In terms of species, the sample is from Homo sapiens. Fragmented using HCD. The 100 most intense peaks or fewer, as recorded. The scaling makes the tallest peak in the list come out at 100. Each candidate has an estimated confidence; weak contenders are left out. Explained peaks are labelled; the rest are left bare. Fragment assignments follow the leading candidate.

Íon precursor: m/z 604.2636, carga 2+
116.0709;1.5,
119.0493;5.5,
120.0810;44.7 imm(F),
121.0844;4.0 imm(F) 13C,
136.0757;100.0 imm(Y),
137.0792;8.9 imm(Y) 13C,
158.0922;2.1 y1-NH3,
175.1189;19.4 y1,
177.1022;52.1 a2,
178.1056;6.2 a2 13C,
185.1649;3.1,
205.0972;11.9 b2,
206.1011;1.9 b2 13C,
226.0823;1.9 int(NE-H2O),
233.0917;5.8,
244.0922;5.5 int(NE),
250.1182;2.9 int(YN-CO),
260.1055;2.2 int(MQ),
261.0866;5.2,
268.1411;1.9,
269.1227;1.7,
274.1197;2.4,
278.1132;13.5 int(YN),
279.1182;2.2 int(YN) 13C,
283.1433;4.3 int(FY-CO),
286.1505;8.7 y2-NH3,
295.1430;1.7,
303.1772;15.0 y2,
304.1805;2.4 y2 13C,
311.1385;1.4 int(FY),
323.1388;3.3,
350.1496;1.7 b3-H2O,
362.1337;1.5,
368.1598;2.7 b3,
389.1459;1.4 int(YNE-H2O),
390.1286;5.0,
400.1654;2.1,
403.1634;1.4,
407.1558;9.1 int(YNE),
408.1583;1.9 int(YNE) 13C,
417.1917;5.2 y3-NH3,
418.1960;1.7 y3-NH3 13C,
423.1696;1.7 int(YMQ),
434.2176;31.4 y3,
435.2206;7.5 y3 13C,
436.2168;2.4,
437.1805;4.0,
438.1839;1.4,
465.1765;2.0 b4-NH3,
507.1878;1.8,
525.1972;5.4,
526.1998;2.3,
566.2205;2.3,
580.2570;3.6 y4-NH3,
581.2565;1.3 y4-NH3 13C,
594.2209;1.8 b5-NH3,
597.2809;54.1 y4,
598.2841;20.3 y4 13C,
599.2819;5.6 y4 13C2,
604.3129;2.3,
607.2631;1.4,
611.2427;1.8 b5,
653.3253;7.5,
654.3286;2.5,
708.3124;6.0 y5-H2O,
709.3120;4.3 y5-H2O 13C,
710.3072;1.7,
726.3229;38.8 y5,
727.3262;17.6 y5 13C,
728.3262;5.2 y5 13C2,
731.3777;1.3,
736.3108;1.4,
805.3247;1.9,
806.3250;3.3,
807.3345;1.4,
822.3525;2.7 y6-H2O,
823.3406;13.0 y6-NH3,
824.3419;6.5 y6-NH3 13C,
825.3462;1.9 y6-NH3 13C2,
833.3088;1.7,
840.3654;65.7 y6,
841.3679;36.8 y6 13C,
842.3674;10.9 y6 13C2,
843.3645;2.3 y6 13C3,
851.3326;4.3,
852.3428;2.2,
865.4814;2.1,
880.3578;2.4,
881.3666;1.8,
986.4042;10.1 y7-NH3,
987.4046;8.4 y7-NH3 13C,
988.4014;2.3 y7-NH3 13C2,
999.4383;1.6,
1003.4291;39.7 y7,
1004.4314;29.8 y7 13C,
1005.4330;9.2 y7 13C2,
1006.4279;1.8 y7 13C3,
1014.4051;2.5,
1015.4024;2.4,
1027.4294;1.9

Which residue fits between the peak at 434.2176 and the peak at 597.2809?
Measured gap 163.0633 versus residue mass 163.0633: a match to tyrosine (Y).

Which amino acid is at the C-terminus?
It is arginine (R).

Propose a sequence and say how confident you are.
GFYNEYMQR
Estimated probability: 0.99
Lower-ranked matches: nothing close

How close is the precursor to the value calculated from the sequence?
The error is -0.1 ppm, given a calculated m/z of 604.2637.